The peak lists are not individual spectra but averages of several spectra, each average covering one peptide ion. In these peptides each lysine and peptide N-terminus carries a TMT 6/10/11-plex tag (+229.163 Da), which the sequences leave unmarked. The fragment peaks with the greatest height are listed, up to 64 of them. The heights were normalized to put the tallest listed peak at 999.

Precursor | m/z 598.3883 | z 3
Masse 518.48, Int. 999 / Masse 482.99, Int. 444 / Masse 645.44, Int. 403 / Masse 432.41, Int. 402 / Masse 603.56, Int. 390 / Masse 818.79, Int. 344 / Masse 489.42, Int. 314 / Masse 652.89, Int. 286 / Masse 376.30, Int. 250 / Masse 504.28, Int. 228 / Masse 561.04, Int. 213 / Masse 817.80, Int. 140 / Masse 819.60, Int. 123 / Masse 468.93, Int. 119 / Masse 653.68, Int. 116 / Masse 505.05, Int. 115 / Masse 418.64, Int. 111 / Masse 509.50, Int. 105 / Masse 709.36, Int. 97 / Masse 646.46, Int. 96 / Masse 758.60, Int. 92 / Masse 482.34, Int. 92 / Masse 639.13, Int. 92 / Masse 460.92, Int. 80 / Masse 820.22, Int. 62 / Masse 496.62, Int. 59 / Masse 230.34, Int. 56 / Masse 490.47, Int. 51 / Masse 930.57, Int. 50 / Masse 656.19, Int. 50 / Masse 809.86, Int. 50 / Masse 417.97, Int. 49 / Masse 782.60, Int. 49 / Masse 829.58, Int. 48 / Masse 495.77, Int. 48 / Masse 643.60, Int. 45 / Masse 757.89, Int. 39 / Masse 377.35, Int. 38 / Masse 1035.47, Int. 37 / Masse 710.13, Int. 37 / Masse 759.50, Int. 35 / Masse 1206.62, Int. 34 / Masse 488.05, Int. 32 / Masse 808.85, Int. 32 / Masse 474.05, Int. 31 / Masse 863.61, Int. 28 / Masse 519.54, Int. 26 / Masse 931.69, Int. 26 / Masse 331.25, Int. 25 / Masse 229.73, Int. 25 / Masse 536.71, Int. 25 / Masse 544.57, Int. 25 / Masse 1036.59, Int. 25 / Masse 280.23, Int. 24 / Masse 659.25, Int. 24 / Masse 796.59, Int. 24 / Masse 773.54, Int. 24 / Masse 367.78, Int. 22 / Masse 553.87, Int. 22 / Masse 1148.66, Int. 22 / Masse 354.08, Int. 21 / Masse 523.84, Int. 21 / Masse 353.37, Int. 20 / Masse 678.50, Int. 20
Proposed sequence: KFETALGVLK (secure, 99%)
Mods: only the fixed ones
Order not shown by the fragments: none
Marked peaks: b2(2+) at 367.78 | y1 at 376.30 | y1 M+1 at 377.35 | b3(2+) at 432.41 | b4(2+) at 482.99 | y2 at 489.42 | y2 M+1 at 490.47 | b5-18(2+) at 509.50 | b5(2+) at 518.48 | b7(2+) at 603.56 | y4 at 645.44 | y4 M+1 at 646.46 | b8(2+) at 652.89 | b9(2+) at 709.36 | y5 at 758.60 | y5 M+1 at 759.50 | y6 at 829.58 | b3 at 863.61 | y7 at 930.57 | y7 M+1 at 931.69 | b6 at 1148.66 | y9 at 1206.62

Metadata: The sample analysed here came from Zea mays. Spectra were acquired by CID fragmentation. Fragment tolerance: 0.5 m/z.